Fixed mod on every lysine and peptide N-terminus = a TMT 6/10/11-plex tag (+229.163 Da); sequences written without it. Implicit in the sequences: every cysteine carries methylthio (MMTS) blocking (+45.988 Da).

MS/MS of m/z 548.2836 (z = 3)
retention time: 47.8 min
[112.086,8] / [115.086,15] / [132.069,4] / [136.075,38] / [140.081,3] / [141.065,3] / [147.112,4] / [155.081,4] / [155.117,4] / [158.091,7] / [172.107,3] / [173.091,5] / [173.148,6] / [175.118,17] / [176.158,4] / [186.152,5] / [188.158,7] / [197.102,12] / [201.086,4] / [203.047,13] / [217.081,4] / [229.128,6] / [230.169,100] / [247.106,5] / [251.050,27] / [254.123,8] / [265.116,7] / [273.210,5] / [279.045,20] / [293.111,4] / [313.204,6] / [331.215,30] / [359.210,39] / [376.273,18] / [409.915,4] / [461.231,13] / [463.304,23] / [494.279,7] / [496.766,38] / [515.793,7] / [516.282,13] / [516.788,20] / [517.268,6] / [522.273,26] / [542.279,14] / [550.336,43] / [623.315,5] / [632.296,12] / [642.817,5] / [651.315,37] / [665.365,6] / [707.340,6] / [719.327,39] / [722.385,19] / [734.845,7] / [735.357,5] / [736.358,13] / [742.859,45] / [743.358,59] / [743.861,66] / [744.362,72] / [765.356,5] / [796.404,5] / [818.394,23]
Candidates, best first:
  EYEGGRGDSSK: 0.99
PTMs: only the fixed ones | Monoisotopic mass: 1641.8364 Da | Share of listed intensity explained: 44% | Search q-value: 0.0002 | Observed mass: 1641.829 Da | Residues the ladder does not order: none
Assignments:
- y1, 376.27
- y2, 463.30
- y3, 550.34
- y4, 665.37
- y5, 722.39
- y8^2, 496.77
- y10^2, 642.82
- b1, 359.21
- b2, 522.27
- b3, 651.32
- b5, 765.36
- b6^2, 461.23
- a1, 331.22
- a2, 494.28
- a3, 623.32
- parent-18^3, 542.28
- imm R-17, 112.09
- imm Y, 136.08
- whole tag, 230.17

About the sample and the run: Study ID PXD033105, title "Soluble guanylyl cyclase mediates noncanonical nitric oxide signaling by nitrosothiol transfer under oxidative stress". Organisms in this study: Mus musculus and Rattus norvegicus. The enzyme used for digestion was trypsin. Recorded on Q Exactive HF.